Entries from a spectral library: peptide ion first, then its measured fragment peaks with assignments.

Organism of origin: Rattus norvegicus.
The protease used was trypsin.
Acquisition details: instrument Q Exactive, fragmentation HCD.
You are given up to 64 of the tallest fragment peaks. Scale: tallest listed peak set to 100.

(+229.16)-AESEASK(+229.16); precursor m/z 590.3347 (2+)
moz=1025.5426, relInt=100;
moz=1024.5453, relInt=71;
moz=1023.5374, relInt=11;
moz=1022.5383, relInt=11;
moz=1021.5441, relInt=3;
moz=1007.5251, relInt=14;
moz=1006.5367, relInt=5;
moz=1005.5116, relInt=1;
moz=994.5236, relInt=3;
moz=989.5162, relInt=1;
moz=950.4989, relInt=17;
moz=879.4608, relInt=17, annotation=y6+;
moz=871.4241, relInt=3;
moz=869.4298, relInt=2;
moz=861.4499, relInt=4, annotation=y6-H2O+;
moz=851.4156, relInt=2;
moz=822.4035, relInt=11;
moz=804.3935, relInt=11, annotation=b6+;
moz=778.3900, relInt=5;
moz=777.3889, relInt=1;
moz=776.3986, relInt=2, annotation=a6+;
moz=750.4186, relInt=20, annotation=y5+;
moz=732.4065, relInt=1, annotation=y5-H2O+;
moz=717.3603, relInt=17, annotation=b5+;
moz=689.3660, relInt=2, annotation=a5+;
moz=663.3860, relInt=7, annotation=y4+;
moz=646.3238, relInt=23, annotation=b4+;
moz=628.3119, relInt=2, annotation=b4-H2O+;
moz=618.3290, relInt=8, annotation=a4+;
moz=596.3016, relInt=2;
moz=595.3023, relInt=1;
moz=581.3298, relInt=9, annotation=precursor-H2O++;
moz=575.3287, relInt=3;
moz=562.3089, relInt=1;
moz=534.3445, relInt=22, annotation=y3+;
moz=517.2817, relInt=10, annotation=b3+;
moz=509.2702, relInt=1;
moz=489.2873, relInt=3, annotation=a3+;
moz=477.3227, relInt=3;
moz=463.3073, relInt=18, annotation=y2+;
moz=430.2493, relInt=25, annotation=b2+;
moz=402.2544, relInt=8, annotation=a2+;
moz=402.2189, relInt=4;
moz=376.2752, relInt=20, annotation=y1+;
moz=313.2437, relInt=1;
moz=312.1661, relInt=3;
moz=309.1892, relInt=1;
moz=301.2070, relInt=19, annotation=b1+;
moz=273.2121, relInt=14, annotation=a1+;
moz=230.1700, relInt=79, annotation=cleaved tag;
moz=229.1670, relInt=1;
moz=222.1571, relInt=1;
moz=188.1597, relInt=2;
moz=186.1527, relInt=7;
moz=175.1563, relInt=1;
moz=175.1188, relInt=2;
moz=173.1494, relInt=10;
moz=156.1228, relInt=2;
moz=155.1258, relInt=3;
moz=147.5823, relInt=1;
moz=113.9499, relInt=3;
moz=113.9453, relInt=4;
moz=113.8391, relInt=2;
moz=113.8345, relInt=3
P(correct): 99%

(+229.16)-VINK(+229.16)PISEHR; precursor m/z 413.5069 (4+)
moz=759.5051, relInt=3;
moz=758.5057, relInt=2;
moz=738.3884, relInt=14, annotation=y6+;
moz=731.5109, relInt=2;
moz=730.5120, relInt=2;
moz=721.3607, relInt=1, annotation=y6-NH3+;
moz=641.3357, relInt=16, annotation=y5+;
moz=585.3914, relInt=1, annotation=internal INK(+229.16);
moz=573.3917, relInt=8;
moz=562.3835, relInt=1, annotation=b6++;
moz=557.3981, relInt=1;
moz=556.3651, relInt=10, annotation=b3+;
moz=548.3859, relInt=2;
moz=548.3267, relInt=2, annotation=y7++;
moz=528.3685, relInt=2, annotation=a3+;
moz=528.2521, relInt=41, annotation=y4+;
moz=511.2234, relInt=3, annotation=y4-NH3+;
moz=510.2409, relInt=2, annotation=y4-H2O+;
moz=472.3076, relInt=2, annotation=internal NK(+229.16);
moz=468.2196, relInt=2;
moz=457.3149, relInt=100, annotation=b4++;
moz=456.8134, relInt=3;
moz=448.8014, relInt=4, annotation=b4-NH3++;
moz=443.3178, relInt=61;
moz=442.8159, relInt=2;
moz=442.3223, relInt=36, annotation=b2+;
moz=441.2199, relInt=5, annotation=y3+;
moz=435.3220, relInt=2;
moz=427.2862, relInt=4;
moz=423.2097, relInt=1, annotation=y3-H2O+;
moz=369.6980, relInt=3, annotation=y6++;
moz=354.1404, relInt=3, annotation=internal SEH;
moz=346.2642, relInt=1;
moz=336.1299, relInt=2, annotation=internal SEH-H2O;
moz=330.2700, relInt=7;
moz=329.2383, relInt=42, annotation=b1+;
moz=328.2350, relInt=1;
moz=313.2433, relInt=6;
moz=312.1776, relInt=28, annotation=y2+;
moz=305.2123, relInt=2;
moz=301.2434, relInt=10, annotation=a1+;
moz=295.1509, relInt=6, annotation=y2-NH3+;
moz=294.1670, relInt=2, annotation=y2-H2O+;
moz=278.1247, relInt=2;
moz=277.1403, relInt=2;
moz=267.1083, relInt=2, annotation=internal EH;
moz=264.6295, relInt=2, annotation=y4++;
moz=252.1451, relInt=5;
moz=249.0979, relInt=2, annotation=internal EH-H2O;
moz=230.1700, relInt=97, annotation=cleaved tag;
moz=229.1661, relInt=3;
moz=228.1343, relInt=1, annotation=internal IN;
moz=211.1438, relInt=2, annotation=internal PI;
moz=207.6674, relInt=5;
moz=186.1527, relInt=2;
moz=183.1490, relInt=14, annotation=internal PI-CO;
moz=175.1188, relInt=22, annotation=y1+;
moz=173.1496, relInt=1;
moz=158.0922, relInt=4, annotation=y1-NH3+;
moz=157.1254, relInt=11;
moz=156.5925, relInt=2, annotation=y2++;
moz=156.0768, relInt=2;
moz=155.0927, relInt=2;
moz=110.0715, relInt=11, annotation=imm. H
P(correct): 99%